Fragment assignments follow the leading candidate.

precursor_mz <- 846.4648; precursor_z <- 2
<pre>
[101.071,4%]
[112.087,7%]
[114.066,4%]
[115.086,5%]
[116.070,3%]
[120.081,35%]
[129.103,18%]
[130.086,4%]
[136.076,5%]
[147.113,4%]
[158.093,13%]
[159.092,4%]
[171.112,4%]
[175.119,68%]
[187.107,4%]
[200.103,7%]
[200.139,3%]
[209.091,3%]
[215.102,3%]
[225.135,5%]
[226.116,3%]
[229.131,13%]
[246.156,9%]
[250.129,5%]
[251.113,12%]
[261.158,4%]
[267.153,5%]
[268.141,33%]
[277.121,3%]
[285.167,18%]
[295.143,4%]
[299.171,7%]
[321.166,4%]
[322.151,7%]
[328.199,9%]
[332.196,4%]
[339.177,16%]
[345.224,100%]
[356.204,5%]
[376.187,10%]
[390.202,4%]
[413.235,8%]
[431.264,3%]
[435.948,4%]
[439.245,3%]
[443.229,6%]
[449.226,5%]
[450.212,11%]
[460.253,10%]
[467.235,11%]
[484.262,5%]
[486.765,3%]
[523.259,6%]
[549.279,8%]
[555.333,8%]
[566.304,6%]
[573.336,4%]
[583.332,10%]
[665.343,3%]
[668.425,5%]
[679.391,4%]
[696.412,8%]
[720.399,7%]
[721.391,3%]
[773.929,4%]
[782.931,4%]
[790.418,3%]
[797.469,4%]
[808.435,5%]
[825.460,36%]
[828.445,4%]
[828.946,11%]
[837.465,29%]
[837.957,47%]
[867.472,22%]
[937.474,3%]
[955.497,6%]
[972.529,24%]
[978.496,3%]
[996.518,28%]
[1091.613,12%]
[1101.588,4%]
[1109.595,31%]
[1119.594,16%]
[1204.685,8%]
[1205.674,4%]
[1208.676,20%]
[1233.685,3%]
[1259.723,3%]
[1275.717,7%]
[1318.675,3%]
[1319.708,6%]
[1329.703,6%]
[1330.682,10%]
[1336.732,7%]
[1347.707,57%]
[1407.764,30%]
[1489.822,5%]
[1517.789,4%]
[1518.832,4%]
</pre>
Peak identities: 345.224 (y(3)); 175.119 (y(1)); 1347.707 (b(11)); 837.957 (prec-17(2+)); 825.460 (b(7)); 120.081 (imm F); 268.141 (b(2)-17); 1109.595 (y(9)); 1407.764 (y(12)); 837.465 (prec-18(2+)); 996.518 (y(8)); 972.529 (b(8)); 867.472 (y(7)); 1208.676 (y(10)); 285.167 (b(2)); 1119.594 (b(9)); 339.177 (b(3)-17); 229.131 (y(2)-17); 158.093 (y(1)-17); 467.235 (b(4)-17); 460.253 (y(4)); 376.187 (internal-FID); 583.332 (b(5)); 1330.682 (b(11)-17); 328.199 (y(3)-17); 246.156 (y(2)); 696.412 (b(6)); 413.235 (b(7)(2+)); 555.333 (y(5)-18); 200.103 (internal-AQ); 1336.732 (y(11)); 112.087 (imm R-17); 720.399 (y(6)); 299.171 (internal-AQV); 566.304 (b(5)-17); 443.229 (y(4)-17); 1319.708 (y(11)-17); 1329.703 (b(11)-18); 523.259 (internal-FFID); 955.497 (b(8)-17); 668.425 (a(6)); 267.153 (b(2)-18); 808.435 (b(7)-17); 484.262 (b(4)); 356.204 (b(3)); 797.469 (a(7)); 171.112 (internal-VA); 573.336 (y(5)); 101.071 (a(1)); 295.143 (internal-FF); 187.107 (internal-DV-28); 261.158 (internal-FI); 390.202 (internal-IEF); 679.391 (b(6)-17); 773.929 (y(13)-17(2+)); 1101.588 (b(9)-18); 486.765 (b(8)(2+)); 665.343 (b(11)-18(2+)); 978.496 (y(8)-18); 215.102 (internal-DV)
Interpretation: QRAQVIEFFIDVAR
Assignment confidence: 99%
Modified residues: none
Theoretical neutral mass: 1690.9155 Da
Measured neutral mass: 1690.915 Da

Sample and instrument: Sample details: run type: standard. Fragmentation type: HCD. The peptides are synthetic standards.